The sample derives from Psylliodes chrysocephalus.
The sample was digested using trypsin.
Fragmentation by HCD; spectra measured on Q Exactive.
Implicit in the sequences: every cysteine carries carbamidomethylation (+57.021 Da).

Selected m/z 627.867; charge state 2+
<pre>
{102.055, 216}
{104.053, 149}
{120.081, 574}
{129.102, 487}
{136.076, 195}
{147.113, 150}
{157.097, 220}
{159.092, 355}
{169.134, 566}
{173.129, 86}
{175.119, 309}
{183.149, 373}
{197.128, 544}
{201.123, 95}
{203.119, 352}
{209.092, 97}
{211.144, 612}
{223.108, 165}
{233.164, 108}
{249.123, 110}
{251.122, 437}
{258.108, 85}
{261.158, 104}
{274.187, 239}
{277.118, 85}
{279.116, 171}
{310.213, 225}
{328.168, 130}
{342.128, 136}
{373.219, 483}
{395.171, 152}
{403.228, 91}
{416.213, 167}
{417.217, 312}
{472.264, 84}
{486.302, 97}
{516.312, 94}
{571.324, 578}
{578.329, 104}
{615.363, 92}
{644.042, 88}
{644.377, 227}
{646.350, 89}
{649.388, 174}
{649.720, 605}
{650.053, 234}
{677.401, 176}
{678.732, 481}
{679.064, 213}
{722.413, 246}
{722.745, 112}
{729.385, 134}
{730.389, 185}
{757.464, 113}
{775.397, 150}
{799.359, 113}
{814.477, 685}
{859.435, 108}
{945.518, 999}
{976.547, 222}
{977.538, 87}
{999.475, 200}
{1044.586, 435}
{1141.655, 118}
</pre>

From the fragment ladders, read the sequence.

The precursor has m/z 627.867 and charge 2+, which gives a neutral mass of 1253.719 Da.

Here is the y series, read from the C-terminus and starting from water plus a proton (19.018):
y1 175.119: +156.101 = R
y2 274.187: +99.068 = V
y3 403.228: +129.041 = E
y4 516.312: +113.084 = L/I
y5 644.377: +128.065 = Q
y6 757.464: +113.087 = L/I
y7 814.477: +57.013 = G
y8 945.518: +131.041 = M
y9 1044.586: +99.068 = V
Step from the final y ion to the whole peptide (MH+): 210.14 = tentatively L/I + P, order unknown

b ladder, starting at 1.007 for a proton, read from the N-terminus:
b2 211.144: +210.137 = tentatively L/I + P, order unknown
b3 310.213: +99.069 = V

The steps fix <210.137>VMGLQLEVR, where a mass stands for residues that they leave open. Each L may be isoleucine.

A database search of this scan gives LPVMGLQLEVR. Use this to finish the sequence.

210.137 = LP (calculated 210.137)
Calculated mass 1253.717 Da; observed 1253.719 Da.

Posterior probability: 0.99
Explained peaks: 945.518 = y8 | 814.477 = y7 | 211.144 = b2 | 571.324 = y10^2 | 1044.586 = y9 | 183.149 = a2 | 175.119 = y1 | 274.187 = y2 | 644.377 = y5 | 310.213 = b3 | 102.055 = imm. E | 104.053 = imm. M | 328.168 = int. PVM | 757.464 = y6 | 516.312 = y4 | 403.228 = y3